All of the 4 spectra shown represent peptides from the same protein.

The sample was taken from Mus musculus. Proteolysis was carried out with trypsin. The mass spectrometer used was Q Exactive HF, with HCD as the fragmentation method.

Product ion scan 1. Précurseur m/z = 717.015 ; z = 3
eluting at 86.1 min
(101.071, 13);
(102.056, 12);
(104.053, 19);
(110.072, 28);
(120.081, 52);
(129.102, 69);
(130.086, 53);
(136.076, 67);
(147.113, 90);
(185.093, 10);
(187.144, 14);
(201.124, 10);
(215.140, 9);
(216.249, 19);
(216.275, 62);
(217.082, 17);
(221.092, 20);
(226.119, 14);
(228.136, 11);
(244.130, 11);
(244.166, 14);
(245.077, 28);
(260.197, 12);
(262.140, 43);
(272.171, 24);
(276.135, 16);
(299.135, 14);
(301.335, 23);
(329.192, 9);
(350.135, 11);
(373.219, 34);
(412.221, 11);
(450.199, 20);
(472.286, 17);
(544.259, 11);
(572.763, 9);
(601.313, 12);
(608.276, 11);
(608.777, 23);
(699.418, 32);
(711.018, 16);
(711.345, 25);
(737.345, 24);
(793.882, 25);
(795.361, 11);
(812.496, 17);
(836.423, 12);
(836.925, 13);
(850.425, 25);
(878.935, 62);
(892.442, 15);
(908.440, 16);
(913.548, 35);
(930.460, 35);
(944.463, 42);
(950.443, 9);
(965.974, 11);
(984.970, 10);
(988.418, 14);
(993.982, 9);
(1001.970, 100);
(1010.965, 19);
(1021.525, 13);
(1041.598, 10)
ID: YGEFYGRDRISELLGMDK
Match confidence: confident
Could also be: none
Fragment matches: 1001.970 b17^2+ | 147.113 y1 | 129.102 y1-H2O | 136.076 immonium Y | 878.935 b15^2+ | 130.086 y1-NH3 | 120.081 immonium F | 262.140 y2 | 944.463 b16^2+ | 711.345 prec-NH3^3+ | 850.425 b14^2+ | 793.882 b13^2+ | 737.345 b12^2+ | 450.199 y4 | 221.092 b2 | 104.053 immonium M | 217.082 int(SE) | 711.018 prec-H2O^3+ | 892.442 y8 | 988.418 b8 | 102.056 immonium E | 350.135 b3 | 244.130 y2-H2O | 984.970 y17-NH3^2+ | 201.124 int(IS) | 572.763 b9^2+

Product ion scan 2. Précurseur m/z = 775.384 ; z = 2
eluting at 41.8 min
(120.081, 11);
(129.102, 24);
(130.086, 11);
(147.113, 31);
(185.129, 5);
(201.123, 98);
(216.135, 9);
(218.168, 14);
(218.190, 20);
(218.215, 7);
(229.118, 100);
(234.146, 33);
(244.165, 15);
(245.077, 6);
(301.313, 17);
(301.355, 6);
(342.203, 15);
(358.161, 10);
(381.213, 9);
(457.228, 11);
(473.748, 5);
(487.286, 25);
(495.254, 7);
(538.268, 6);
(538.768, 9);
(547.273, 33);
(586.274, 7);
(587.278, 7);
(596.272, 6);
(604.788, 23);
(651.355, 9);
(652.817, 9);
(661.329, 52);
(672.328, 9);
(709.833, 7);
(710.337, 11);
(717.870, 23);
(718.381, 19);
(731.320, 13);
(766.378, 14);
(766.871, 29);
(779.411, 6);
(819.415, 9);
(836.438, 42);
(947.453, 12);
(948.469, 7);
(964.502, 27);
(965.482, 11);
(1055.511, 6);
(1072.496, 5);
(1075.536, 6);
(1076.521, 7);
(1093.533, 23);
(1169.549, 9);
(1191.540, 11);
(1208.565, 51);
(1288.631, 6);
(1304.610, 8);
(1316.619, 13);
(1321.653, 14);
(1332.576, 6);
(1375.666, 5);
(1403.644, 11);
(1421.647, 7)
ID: DIIDEQGQRNFSK
Match confidence: confident
Could also be: none
Fragment matches: 229.118 b2 | 201.123 a2 | 661.329 y11^2+ | 1208.565 y10 | 836.438 y7 | 234.146 y2 | 547.273 y9^2+ | 147.113 y1 | 766.871 prec-NH3^2+ | 964.502 y8 | 129.102 y1-H2O | 604.788 y10^2+ | 717.870 y12^2+ | 1093.533 y9 | 342.203 b3 | 1321.653 y11 | 766.378 prec-H2O^2+ | 1316.619 b11 | 947.453 y8-NH3 | 1403.644 b12 | 457.228 b4 | 130.086 y1-NH3 | 120.081 immonium F | 1191.540 y10-NH3 | 358.161 int(IDE) | 538.768 y9-NH3^2+ | 819.415 y7-NH3 | 381.213 y3 | 652.817 y11-NH3^2+ | 216.135 y2-H2O | 651.355 y5 | 1169.549 b10 | 1304.610 y11-NH3 | 586.274 b5 | 495.254 y4 | 1076.521 y9-NH3 | 779.411 y6 | 538.268 y9-H2O^2+ | 1075.536 y9-H2O | 245.077 int(DE) | 596.272 y10-NH3^2+ | 1055.511 b9 | 1288.631 a11 | 473.748 y8-H2O^2+ | 1375.666 a12

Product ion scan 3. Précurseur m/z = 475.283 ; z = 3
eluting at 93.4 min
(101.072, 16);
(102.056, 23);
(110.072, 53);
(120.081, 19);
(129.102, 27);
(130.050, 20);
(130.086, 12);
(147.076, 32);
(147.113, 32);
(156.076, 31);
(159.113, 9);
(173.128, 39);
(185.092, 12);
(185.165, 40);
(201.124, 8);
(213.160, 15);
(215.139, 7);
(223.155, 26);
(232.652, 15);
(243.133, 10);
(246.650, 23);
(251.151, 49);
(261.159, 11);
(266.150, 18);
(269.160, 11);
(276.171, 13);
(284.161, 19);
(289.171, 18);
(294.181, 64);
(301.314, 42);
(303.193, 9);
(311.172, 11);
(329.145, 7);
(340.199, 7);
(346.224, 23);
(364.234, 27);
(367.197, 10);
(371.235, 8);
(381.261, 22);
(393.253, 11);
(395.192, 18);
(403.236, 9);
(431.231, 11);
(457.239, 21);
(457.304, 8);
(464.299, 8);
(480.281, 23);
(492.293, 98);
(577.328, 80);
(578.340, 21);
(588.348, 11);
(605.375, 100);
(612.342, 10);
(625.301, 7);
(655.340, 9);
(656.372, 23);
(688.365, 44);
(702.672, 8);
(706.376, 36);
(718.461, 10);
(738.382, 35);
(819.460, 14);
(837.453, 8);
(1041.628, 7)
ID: HILQLIEPSVFK
Match confidence: confident
Could also be: none
Fragment matches: 605.375 b5 | 492.293 b4 | 294.181 y2 | 110.072 immonium H | 251.151 b2 | 688.365 y6-H2O | 706.376 y6 | 147.113 y1 | 129.102 y1-H2O | 364.234 b3 | 223.155 a2 | 102.056 immonium E | 346.224 b3-H2O | 246.650 b4^2+ | 480.281 y4 | 578.340 y10-H2O^2+ | 120.081 immonium F | 284.161 int(PSV) | 266.150 int(PSV-H2O) | 289.171 y5^2+ | 101.072 immonium Q | 819.460 y7 | 276.171 y2-H2O | 185.092 int(PS) | 130.086 y1-NH3 | 431.231 int(PSVF) | 393.253 y3 | 588.348 b5-NH3 | 243.133 int(IE) | 718.461 b6 | 303.193 b5^2+ | 464.299 a4 | 215.139 int(IE-CO)

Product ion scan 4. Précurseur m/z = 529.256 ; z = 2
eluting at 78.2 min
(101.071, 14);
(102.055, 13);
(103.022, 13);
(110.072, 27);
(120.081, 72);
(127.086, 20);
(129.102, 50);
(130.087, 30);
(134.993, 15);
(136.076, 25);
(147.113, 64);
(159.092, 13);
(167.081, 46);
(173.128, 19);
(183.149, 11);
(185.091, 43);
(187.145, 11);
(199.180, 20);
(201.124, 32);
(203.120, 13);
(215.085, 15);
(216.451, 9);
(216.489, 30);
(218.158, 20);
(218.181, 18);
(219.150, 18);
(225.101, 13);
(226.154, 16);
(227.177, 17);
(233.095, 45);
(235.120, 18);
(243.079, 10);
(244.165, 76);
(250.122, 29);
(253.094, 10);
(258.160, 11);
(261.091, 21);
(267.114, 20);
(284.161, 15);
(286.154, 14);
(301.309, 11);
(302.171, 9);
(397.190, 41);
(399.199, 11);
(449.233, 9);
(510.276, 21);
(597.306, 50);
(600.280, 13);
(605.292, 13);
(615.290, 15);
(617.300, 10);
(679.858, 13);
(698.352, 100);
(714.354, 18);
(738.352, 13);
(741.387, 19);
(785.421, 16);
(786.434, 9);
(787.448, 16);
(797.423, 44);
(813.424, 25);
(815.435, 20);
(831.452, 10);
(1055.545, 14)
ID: EMVTSLFCK
Match confidence: confident
Could also be: none
Fragment matches: 698.352 y6 | 120.081 immonium F | 147.113 y1 | 129.102 y1-H2O | 597.306 y5 | 233.095 a2 | 797.423 y7 | 397.190 y3 | 130.087 y1-NH3 | 250.122 y2 | 261.091 b2 | 510.276 y4 | 284.161 int(TSL-H2O) | 102.055 a1 | 243.079 b2-H2O | 302.171 int(TSL)

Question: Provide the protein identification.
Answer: Ryanodine receptor 2 (Ryr2, E9Q401).